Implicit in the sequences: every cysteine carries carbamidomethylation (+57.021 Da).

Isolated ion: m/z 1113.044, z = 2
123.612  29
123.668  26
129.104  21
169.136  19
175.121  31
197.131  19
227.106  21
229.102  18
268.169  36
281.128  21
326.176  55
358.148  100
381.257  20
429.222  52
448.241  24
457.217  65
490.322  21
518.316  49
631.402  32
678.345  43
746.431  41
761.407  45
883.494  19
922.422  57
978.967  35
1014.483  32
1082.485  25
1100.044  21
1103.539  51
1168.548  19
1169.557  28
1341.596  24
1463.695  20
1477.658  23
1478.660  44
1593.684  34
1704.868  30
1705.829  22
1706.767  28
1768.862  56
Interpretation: MPEVPVFETIGM[Oxidation]AEPWGYR, 90%
Mods: oxidation on M12
Share of listed intensity explained: 35%
Bonds covered: 6 of 18
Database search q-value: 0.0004
Source protein: 23S rRNA (Uracil(1939)-C(5))-methyltransferase RlmD (rlmD, A0AAW9JQC8)
Residues: 116-134
Protein's organism: Carnobacterium maltaromaticum
Measured neutral mass: 2224.073 Da
Order not fixed by the main ion series: M1-P2, P5-I10, G11-E14, P15-Y18
Explained peaks: 175.121 y(1) +R; 678.345 y(5); 1082.485 y(9); 1768.862 y(15); 229.102 b(2) +MP; 358.148 b(3) +E; 457.217 b(4) +V; 1704.868 y(15)-64; 429.222 a(4); 326.176 int. PEV

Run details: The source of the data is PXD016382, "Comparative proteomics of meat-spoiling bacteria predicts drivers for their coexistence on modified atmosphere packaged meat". Conditions of this sample: material: bacterial cells; medium: meat simulation medium; time: exponential growth phase. The peptides result from digestion with trypsin. The mass spectrometer used was Q Exactive HF-X, with HCD as the fragmentation method.